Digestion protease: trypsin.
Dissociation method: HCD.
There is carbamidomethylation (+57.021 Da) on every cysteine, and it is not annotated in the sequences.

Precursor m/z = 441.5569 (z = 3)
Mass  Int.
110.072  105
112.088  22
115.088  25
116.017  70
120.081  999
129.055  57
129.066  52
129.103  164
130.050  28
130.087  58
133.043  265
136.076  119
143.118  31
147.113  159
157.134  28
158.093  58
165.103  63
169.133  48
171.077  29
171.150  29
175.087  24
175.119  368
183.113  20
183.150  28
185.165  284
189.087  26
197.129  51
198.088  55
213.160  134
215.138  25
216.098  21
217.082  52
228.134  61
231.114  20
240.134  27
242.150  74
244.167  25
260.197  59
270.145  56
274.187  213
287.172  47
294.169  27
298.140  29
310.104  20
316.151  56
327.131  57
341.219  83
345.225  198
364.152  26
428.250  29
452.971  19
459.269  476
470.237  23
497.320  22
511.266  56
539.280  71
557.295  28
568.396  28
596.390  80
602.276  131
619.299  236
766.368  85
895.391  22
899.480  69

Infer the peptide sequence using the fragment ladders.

Converting the precursor at m/z 441.5569 (3+) to neutral mass gives 1321.649 Da.

y-ion series, C-terminus onward, starting at 19.018 (water plus a proton):
y1 175.119: +156.101 = R
y2 274.187: +99.068 = V
y3 345.225: +71.038 = A
y4 459.269: +114.044 = N
y5 619.299: +160.030 = C(+57.02)
y6 766.368: +147.069 = F
What is left from the last y ion to MH+: 556.29 = a gap, not read here

b series, read from the N-terminus, beginning at a proton (1.007):
b2 213.160: +212.153 = a gap consistent with L/I + V
b3 341.219: +128.059 = Q
b4 428.250: +87.031 = S
b5 557.295: +129.045 = E

The steps fix [gap 212.153]QSEFCNAVR, where a mass stands for residues that they leave open.

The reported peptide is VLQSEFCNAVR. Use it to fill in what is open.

212.153 Da is VL, whose residues add up to 212.152.
Calculated mass 1321.645 Da; observed 1321.649 Da.

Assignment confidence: 99%
Matched peaks: 112.088 = immonium R-17; 120.081 = immonium F; 133.043 = immonium C(cam); 158.093 = y1-17; 175.119 = y1; 185.165 = a2; 189.087 = internal SE-28; 198.088 = internal QS-18; 213.160 = b2; 216.098 = internal QS; 217.082 = internal SE; 242.150 = internal LQ; 274.187 = y2; 341.219 = b3; 345.225 = y3; 364.152 = internal SEF; 428.250 = b4; 459.269 = y4; 539.280 = b5-18; 557.295 = b5; 602.276 = y5-17; 619.299 = y5; 766.368 = y6